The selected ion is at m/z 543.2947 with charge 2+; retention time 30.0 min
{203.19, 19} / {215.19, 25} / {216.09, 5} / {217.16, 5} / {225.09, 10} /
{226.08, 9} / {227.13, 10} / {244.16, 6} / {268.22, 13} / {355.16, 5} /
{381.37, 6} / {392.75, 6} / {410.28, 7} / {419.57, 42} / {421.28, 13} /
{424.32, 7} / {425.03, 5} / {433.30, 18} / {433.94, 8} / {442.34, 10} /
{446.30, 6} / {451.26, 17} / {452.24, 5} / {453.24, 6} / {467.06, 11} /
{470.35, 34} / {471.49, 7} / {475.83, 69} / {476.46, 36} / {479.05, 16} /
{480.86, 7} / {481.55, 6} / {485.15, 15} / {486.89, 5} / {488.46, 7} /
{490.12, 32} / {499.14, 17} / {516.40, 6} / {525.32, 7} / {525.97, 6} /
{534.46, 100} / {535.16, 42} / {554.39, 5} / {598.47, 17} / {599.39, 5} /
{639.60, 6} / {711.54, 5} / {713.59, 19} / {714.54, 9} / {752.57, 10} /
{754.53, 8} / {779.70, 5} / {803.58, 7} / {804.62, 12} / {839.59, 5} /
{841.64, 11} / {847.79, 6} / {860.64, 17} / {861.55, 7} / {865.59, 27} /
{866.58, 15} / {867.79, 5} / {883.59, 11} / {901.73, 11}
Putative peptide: EDKDKPGLLA
Assignment confidence: 0.99
Not ruled out: none close
Calculated mass: 1084.5764 Da; Precursor error: -1.5 ppm; Explained intensity: 36%; Bonds covered: 5 of 9; Neutral mass: 1084.575 Da
Annotated peaks: 203.19 [y2], 217.16 [a2], 227.13 [b2-H2O], 421.28 [y8++], 442.34 [b8++], 470.35 [y5], 471.49 [y5 13C], 479.05 [y9++], 488.46 [b4], 534.46 [prec-H2O++], 598.47 [y6], 713.59 [y7 or b6], 752.57 [b7-H2O], 841.64 [y8], 865.59 [b8-H2O], 866.58 [b8-H2O 13C], 883.59 [b8]

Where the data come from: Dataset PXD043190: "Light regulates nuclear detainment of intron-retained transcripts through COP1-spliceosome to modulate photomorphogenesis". Sample organism: Arabidopsis thaliana. Conditions of this sample: genotype: DCS4 overexpression (Flag tag); treatment: immunoprecipitation bait DCS4 (Flag tag). Digest: trypsin. Spectra were acquired by HCD fragmentation; the instrument was Orbitrap Fusion. MS2 resolution: low (0.5 m/z tolerance).